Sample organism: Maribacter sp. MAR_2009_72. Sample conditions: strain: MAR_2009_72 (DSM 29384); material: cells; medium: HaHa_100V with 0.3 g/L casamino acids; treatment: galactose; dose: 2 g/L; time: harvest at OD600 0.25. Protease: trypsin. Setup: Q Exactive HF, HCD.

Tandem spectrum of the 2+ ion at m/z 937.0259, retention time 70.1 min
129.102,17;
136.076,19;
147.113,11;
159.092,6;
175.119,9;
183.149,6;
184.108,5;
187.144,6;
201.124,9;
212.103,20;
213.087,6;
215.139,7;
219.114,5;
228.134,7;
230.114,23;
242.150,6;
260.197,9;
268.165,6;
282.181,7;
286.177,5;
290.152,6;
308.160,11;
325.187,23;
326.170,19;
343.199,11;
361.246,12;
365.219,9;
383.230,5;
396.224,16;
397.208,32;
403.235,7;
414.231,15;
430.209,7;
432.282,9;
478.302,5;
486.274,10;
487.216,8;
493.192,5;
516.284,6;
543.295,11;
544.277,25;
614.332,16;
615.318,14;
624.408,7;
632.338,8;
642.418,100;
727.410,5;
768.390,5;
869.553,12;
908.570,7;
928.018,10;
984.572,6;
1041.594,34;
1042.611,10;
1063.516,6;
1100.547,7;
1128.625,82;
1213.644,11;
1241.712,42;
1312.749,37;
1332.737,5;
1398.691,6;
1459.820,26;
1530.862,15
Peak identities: y1 +K (147.113), y2 +L (260.197), y3 +T (361.246), y4 +A (432.282), y6 +PL (642.418), y8 +NI (869.553), y9 +D (984.572), y10 +G (1041.594), y11 +S (1128.625), y12 +I (1241.712), y13 +A (1312.749), y14 +F (1459.820), y15 +A (1530.862), b2 +QT (230.114), b3 +I (343.199), b4 +A (414.231), b6 +FA (632.338), y1-H2O (129.102), y6-H2O (624.408), b2-H2O (212.103), b2-NH3 (213.087), b3-H2O (325.187), b3-NH3 (326.170), b4-H2O (396.224), b4-NH3 (397.208), b5-H2O (543.295), b5-NH3 (544.277), b6-H2O (614.332), b6-NH3 (615.318), b7-H2O (727.410), b11-H2O (1100.547), precursor-H2O^2+ (928.018), TI-CO internal (187.144), IS internal (201.124), TI internal (215.139), AF internal (219.114), NI internal (228.134), TIA-H2O internal (268.165), PLA internal (282.181), TIA internal (286.177), AFA internal (290.152), PLAT internal (383.230), IAFA internal (403.235)
Top hit: QTIAFAISGDNIPLATLK (very high)
Chemical formula: C85H141N21O26 | Calculated mass: 1872.0357 Da | Precursor error: +0.8 ppm | Intensity explained: 82% | Bond coverage: 14 of 17 | Observed mass: 1872.037 Da | Residues whose order the peaks leave open: Q1-T2, N11-I12, P13-L14